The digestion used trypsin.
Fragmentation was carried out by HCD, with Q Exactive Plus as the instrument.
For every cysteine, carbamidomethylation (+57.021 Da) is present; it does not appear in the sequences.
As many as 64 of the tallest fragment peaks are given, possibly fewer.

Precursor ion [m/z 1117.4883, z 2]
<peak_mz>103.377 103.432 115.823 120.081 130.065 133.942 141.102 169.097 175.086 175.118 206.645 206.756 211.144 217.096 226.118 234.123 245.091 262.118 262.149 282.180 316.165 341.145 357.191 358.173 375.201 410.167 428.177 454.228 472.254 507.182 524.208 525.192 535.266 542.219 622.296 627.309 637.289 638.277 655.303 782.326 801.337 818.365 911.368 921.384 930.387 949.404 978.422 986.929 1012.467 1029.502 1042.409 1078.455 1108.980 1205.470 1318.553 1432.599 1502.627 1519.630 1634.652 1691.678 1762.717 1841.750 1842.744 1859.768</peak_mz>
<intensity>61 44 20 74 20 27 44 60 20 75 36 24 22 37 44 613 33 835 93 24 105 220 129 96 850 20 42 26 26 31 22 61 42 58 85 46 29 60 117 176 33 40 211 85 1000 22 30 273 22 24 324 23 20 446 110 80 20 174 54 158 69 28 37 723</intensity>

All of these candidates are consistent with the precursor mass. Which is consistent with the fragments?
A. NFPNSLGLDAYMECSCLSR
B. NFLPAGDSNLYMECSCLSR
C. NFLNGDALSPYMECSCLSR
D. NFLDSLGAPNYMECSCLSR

B fits best.

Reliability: firm
Fragment annotation: 120.081 (Imm-F), 141.102 (internal PA-CO), 169.097 (internal PA), 175.118 (y1), 211.144 (internal LP), 226.118 (internal PAG), 234.123 (a2), 245.091 (b2-NH3), 262.118 (b2), 262.149 (y2), 282.180 (internal LPA), 341.145 (internal PAGD), 357.191 (b3-H2O), 358.173 (b3-NH3), 375.201 (b3), 428.177 (internal PAGDS), 472.254 (b4), 535.266 (y4), 542.219 (internal PAGDSN), 622.296 (y5), 782.326 (y6), 911.368 (y7), 921.384 (y16-H2O^2+), 930.387 (y16^2+), 978.422 (y17-NH3^2+), 986.929 (y17^2+), 1012.467 (b10-NH3), 1029.502 (b10), 1042.409 (y8), 1108.980 (precursor-NH3^2+), 1205.470 (y9), 1318.553 (y10), 1432.599 (y11), 1519.630 (y12), 1634.652 (y13), 1691.678 (y14), 1762.717 (y15)